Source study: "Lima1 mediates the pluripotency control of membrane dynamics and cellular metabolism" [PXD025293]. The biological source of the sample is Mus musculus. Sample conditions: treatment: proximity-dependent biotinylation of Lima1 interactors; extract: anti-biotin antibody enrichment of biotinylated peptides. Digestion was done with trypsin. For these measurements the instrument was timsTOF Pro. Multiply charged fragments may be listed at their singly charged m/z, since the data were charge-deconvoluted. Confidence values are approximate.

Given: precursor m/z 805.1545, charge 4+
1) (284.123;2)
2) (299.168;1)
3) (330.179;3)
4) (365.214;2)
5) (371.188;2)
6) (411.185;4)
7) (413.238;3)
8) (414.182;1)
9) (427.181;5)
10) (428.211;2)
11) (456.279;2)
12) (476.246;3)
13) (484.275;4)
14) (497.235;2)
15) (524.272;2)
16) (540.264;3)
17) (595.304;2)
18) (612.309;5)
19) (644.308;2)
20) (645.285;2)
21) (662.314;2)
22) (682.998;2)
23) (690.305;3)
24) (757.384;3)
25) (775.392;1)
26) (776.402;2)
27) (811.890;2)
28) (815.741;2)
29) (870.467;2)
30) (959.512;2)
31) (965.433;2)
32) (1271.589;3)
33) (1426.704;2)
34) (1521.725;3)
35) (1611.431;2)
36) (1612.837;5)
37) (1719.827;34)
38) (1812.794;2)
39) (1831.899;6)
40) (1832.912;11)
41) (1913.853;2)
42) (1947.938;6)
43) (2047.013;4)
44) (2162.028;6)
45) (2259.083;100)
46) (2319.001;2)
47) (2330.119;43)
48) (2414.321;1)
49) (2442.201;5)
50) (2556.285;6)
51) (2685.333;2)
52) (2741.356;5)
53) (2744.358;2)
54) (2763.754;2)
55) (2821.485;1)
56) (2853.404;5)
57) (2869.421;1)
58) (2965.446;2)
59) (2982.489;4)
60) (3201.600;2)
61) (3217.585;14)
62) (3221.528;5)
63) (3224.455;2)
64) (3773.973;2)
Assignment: FSLQGELLAPDVDLPTHLGLHHHGEEAER (0.99)
PTMs: none | Molecular formula: C142H217N41O45 | Monoisotopic mass: 3216.5952 Da | Error: -2.0 ppm | Backbone bonds with an ion: 16 of 28 | Protein match: RNA polymerase II-associated protein 1 (Rpap1, Q80TE0) | Residues: 375-403 | Organism: Mus musculus | Neutral mass: 3216.589 Da | Order not fixed by the main ion series: F1-Q4, H17-L18, G19-H22, G24-R29
Annotated peaks:
1) (284.123;2) "internal APD"
2) (299.168;1) "unknown"
3) (330.179;3) "b3-H2O"
4) (365.214;2) "unknown"
5) (371.188;2) "unknown"
6) (411.185;4) "unknown"
7) (413.238;3) "internal GELL"
8) (414.182;1) "y7++"
9) (427.181;5) "internal PDVD"
10) (428.211;2) "internal LQGE"
11) (456.279;2) "unknown"
12) (476.246;3) "b4"
13) (484.275;4) "unknown"
14) (497.235;2) "unknown"
15) (524.272;2) "unknown"
16) (540.264;3) "internal PDVDL"
17) (595.304;2) "unknown"
18) (612.309;5) "unknown"
19) (644.308;2) "b6-H2O"
20) (645.285;2) "b6-NH3"
21) (662.314;2) "b6"
22) (682.998;2) "unknown"
23) (690.305;3) "y6"
24) (757.384;3) "b7-H2O"
25) (775.392;1) "b7"
26) (776.402;2) "unknown"
27) (811.890;2) "y14++"
28) (815.741;2) "unknown"
29) (870.467;2) "b8-H2O"
30) (959.512;2) "b9"
31) (965.433;2) "unknown"
32) (1271.589;3) "y11"
33) (1426.704;2) "y26-H2O++"
34) (1521.725;3) "y13"
35) (1611.431;2) "unknown"
36) (1612.837;5) "unknown"
37) (1719.827;34) "y15"
38) (1812.794;2) "unknown"
39) (1831.899;6) "unknown"
40) (1832.912;11) "y16"
41) (1913.853;2) "unknown"
42) (1947.938;6) "y17"
43) (2047.013;4) "y18"
44) (2162.028;6) "y19"
45) (2259.083;100) "y20"
46) (2319.001;2) "unknown"
47) (2330.119;43) "y21"
48) (2414.321;1) "unknown"
49) (2442.201;5) "unknown"
50) (2556.285;6) "y23"
51) (2685.333;2) "y24"
52) (2741.356;5) "unknown"
53) (2744.358;2) "unknown"
54) (2763.754;2) "unknown"
55) (2821.485;1) "unknown"
56) (2853.404;5) "y26-NH3"
57) (2869.421;1) "unknown"
58) (2965.446;2) "unknown"
59) (2982.489;4) "unknown"
60) (3201.600;2) "unknown"
61) (3217.585;14) "prec"
62) (3221.528;5) "unknown"
63) (3224.455;2) "unknown"
64) (3773.973;2) "unknown"